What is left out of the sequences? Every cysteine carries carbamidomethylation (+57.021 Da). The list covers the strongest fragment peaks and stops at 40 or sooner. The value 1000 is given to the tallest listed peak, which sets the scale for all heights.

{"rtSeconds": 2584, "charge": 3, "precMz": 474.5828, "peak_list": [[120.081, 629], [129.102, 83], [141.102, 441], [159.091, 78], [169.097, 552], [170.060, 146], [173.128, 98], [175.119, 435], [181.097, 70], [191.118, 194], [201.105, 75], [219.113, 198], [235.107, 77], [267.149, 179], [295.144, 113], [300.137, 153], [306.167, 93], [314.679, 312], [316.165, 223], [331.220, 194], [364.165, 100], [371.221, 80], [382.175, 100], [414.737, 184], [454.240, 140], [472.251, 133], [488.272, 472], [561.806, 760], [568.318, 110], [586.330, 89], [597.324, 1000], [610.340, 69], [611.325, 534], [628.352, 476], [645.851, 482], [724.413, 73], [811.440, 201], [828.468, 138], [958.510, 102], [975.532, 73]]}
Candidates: {"MPAFFSLPAERR": "99%"}
Mods: none | Theoretical neutral mass: 1420.7285 Da | Explained intensity: 92% | Precursor neutral mass: 1420.727 Da | Residues the ladder does not order: P8-E10
Identified fragments:
120.081 → immonium F
141.102 → int PA-CO
169.097 → int PA
175.119 → y(1)+
191.118 → int AF-CO
201.105 → a(2)+
219.113 → int AF
235.107 → int FS
267.149 → int FF-CO
295.144 → int FF
300.137 → b(3)+
306.167 → y(5)-NH3++
314.679 → y(5)++
316.165 → int PAF
331.220 → y(2)+
364.165 → int FFS-H2O
371.221 → y(6)++
382.175 → int FFS
414.737 → y(7)++
454.240 → int PAER
488.272 → y(8)++
561.806 → y(9)++
597.324 → y(10)++
610.340 → y(5)-H2O+
611.325 → y(5)-NH3+
628.352 → y(5)+
645.851 → y(11)++
724.413 → y(6)-NH3+
811.440 → y(7)-NH3+
828.468 → y(7)+
958.510 → y(8)-NH3+
975.532 → y(8)+

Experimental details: Fragmentation mode: HCD. Origin: chemical peptide synthesis.